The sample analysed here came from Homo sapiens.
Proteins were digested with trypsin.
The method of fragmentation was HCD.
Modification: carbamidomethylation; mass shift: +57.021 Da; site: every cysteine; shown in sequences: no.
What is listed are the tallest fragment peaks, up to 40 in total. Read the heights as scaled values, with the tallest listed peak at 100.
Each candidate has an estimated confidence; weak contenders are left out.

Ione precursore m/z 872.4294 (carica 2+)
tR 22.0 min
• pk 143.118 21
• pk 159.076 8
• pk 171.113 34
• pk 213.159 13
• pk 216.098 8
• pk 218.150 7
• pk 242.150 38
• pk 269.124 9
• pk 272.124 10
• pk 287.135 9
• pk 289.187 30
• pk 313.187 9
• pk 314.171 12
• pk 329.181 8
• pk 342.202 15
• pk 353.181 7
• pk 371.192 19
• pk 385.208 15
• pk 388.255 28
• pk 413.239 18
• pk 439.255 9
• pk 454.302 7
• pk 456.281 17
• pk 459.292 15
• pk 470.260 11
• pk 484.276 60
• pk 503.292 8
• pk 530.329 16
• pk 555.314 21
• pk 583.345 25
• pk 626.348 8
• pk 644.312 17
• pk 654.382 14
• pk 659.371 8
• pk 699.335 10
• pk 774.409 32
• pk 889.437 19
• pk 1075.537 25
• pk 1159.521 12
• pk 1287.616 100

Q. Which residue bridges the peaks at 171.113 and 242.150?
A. Spacing 71.037 -> alanine (A), residue mass 71.037.

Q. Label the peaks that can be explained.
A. 143.118 = a2, 159.076 = internal AS, 171.113 = b2, 216.098 = internal SQ, 242.150 = b3, 269.124 = internal ASQ-H2O, 272.124 = internal AAE, 287.135 = internal ASQ, 329.181 = b4, 503.292 = y4, 644.312 = y12 2+, 699.335 = b14 2+, 774.409 = y7, 889.437 = y8, 1075.537 = y10, 1287.616 = y12

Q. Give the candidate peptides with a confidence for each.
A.
1. AVASQPDSVDAAERAEK	very strong, 99%

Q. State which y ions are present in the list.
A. y4, y7, y8, y10 and y12.

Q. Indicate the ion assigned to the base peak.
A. mz=1287.616; ion=y12; description=the last 12 residues (PDSVDAAERAEK), charge 1+

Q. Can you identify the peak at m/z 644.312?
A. For m/z 644.312, the assignment is y12 2+: the last 12 residues (PDSVDAAERAEK), charge 2+.